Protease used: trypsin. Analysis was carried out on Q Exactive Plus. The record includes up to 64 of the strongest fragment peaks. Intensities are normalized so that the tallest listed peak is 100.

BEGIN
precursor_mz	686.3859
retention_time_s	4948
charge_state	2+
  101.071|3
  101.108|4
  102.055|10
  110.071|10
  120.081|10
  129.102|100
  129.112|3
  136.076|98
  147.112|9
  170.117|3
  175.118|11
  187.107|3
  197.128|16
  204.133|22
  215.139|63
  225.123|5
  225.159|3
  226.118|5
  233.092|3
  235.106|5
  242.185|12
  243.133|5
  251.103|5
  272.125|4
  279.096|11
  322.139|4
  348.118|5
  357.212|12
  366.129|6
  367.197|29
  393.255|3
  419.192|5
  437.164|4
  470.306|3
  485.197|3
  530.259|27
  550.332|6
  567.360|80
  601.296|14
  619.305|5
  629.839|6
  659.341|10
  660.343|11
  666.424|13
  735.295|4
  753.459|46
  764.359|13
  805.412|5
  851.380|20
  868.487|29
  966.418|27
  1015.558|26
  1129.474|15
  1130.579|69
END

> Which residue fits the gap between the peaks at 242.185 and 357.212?
They sit 115.027 apart, and that matches aspartate (D) (residue mass 115.027).

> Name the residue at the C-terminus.
R, that is, arginine.

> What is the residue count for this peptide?
It contains 12 residues.

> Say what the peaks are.
mz,ion
175.118,y1 +R
470.306,y4 +PVV
567.360,y5 +P
666.424,y6 +V
753.459,y7 +S
868.487,y8 +D
1015.558,y9 +F
1130.579,y10 +D
629.839,y11 2+ +K
242.185,b2 +LK
357.212,b3 +D
619.305,b5 +FD
805.412,b7 +SV
550.332,y5-NH3
225.159,b2-NH3
601.296,b5-H2O
101.108,immonium K
120.081,immonium F
129.112,immonium R

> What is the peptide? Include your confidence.
#1 LKDFDSVPPVVR - very high

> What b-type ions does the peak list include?
b2, b3, b5 and b7.